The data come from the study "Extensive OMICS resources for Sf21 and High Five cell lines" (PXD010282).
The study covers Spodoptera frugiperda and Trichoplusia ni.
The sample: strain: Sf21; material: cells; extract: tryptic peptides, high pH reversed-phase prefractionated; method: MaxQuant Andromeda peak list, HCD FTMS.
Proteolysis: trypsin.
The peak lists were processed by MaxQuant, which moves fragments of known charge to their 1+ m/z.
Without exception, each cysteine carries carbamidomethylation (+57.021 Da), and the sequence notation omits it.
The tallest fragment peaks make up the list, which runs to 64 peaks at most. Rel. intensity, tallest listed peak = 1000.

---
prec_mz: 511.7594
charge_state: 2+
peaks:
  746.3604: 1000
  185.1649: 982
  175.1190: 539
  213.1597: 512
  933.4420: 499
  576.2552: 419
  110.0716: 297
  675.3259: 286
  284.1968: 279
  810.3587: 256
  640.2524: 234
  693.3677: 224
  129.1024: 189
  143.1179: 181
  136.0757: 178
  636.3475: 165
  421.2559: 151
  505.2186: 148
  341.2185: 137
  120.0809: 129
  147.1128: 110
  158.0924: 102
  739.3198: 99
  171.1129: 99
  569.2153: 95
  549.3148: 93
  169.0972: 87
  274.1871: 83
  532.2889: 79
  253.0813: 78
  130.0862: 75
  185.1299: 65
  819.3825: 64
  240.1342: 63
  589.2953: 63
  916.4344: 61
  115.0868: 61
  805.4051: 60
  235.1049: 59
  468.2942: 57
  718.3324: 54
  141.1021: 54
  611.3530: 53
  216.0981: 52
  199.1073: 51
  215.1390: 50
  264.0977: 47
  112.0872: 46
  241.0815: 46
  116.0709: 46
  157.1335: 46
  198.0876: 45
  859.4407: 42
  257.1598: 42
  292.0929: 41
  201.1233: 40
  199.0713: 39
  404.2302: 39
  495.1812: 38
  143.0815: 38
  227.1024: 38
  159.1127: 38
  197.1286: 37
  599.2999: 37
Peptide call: VIAVASCM[+15.9949]R
Chance of being right: 99%
Molecular formula: C41H75N13O13S2
Intensity explained: 54%
Measured neutral mass: 1021.504 Da
Fragment assignments: 112.0872: immonium R-NH3, 158.0924: y1-NH3, 175.1190: y1, 185.1649: a2, 213.1597: b2, 284.1968: b3, 505.2186: y4-CH4SO, 569.2153: y4, 576.2552: y5-CH4SO, 640.2524: y5, 675.3259: y6-CH4SO, 739.3198: y6, 746.3604: y7-CH4SO, 810.3587: y7, 859.4407: y8-CH4SO